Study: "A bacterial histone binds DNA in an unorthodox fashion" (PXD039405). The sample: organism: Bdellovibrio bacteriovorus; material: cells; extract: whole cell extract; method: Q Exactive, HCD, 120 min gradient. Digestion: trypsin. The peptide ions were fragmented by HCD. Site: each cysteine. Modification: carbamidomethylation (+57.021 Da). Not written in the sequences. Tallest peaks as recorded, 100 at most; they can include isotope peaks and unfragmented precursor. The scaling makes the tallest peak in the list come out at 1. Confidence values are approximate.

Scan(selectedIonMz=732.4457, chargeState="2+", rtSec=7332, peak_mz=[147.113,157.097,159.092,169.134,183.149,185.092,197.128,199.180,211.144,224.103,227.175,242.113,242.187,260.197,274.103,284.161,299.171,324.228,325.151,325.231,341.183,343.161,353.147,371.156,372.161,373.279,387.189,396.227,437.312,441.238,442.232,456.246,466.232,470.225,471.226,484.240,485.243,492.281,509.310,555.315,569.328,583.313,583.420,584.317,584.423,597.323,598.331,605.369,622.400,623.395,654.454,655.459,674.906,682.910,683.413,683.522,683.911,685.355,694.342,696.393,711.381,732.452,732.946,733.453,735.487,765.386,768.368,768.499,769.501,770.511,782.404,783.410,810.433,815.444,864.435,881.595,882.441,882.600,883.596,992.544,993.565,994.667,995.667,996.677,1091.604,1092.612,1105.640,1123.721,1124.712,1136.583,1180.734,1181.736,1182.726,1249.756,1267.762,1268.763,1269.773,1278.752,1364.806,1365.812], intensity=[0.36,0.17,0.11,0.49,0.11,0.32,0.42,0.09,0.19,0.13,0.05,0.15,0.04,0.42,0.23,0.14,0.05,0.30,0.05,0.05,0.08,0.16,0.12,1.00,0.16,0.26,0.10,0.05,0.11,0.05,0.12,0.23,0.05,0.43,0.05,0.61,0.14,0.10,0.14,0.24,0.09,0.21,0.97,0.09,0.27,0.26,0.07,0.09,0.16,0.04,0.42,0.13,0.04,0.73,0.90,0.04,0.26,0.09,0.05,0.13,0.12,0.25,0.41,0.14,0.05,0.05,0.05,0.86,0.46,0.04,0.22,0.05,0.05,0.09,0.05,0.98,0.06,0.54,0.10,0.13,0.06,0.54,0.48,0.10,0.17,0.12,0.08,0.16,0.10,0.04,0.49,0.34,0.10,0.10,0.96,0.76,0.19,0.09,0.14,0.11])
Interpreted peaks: {"147.113": "y1", "157.097": "PS-CO internal", "169.134": "a2", "183.149": "PL-CO internal", "185.092": "PS internal", "197.128": "b2", "199.180": "II-CO internal", "211.144": "PL internal", "224.103": "PSG-H2O internal", "227.175": "II internal", "242.113": "PSG internal", "242.187": "y2-H2O", "260.197": "y2", "274.103": "SGE internal", "284.161": "b3", "299.171": "INA internal", "324.228": "PLL internal", "325.231": "PLL internal iso1", "341.183": "b4", "371.156": "PSGE internal", "372.161": "PSGE internal iso1", "373.279": "y3", "387.189": "SGEI internal", "396.227": "INAP internal", "437.312": "PLLL internal", "442.232": "a5", "470.225": "b5", "471.226": "b5 iso1", "484.240": "PSGEI internal", "485.243": "PSGEI internal iso1", "555.315": "a6", "583.313": "b6", "583.420": "y5", "584.317": "b6 iso1", "584.423": "y5 iso1", "597.323": "PSGEII internal", "598.331": "PSGEII internal iso1", "654.454": "y6", "655.459": "y6 iso1", "682.910": "y13 2+", "683.413": "y13 2+ iso1", "683.911": "y13 2+ iso2", "696.393": "b7", "768.499": "y7", "769.501": "y7 iso1", "770.511": "y7 iso2", "810.433": "b8", "994.667": "y9", "995.667": "y9 iso1", "996.677": "y9 iso2", "1091.604": "b11", "1092.612": "b11 iso1", "1123.721": "y10", "1180.734": "y11", "1181.736": "y11 iso1", "1249.756": "y12-H2O", "1267.762": "y12", "1268.763": "y12 iso1", "1269.773": "y12 iso2", "1364.806": "y13", "1365.812": "y13 iso1"}
Best candidate: VPSGEIINAPLLLK
Est. probability: 99%
Elemental formula: C68H118N16O19; Calculated mass: 1462.8759 Da; Intensity explained: 77%; Cleavages seen: 12 of 13; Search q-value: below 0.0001; Neutral mass: 1462.877 Da; Stretches of unproven order: P10-L11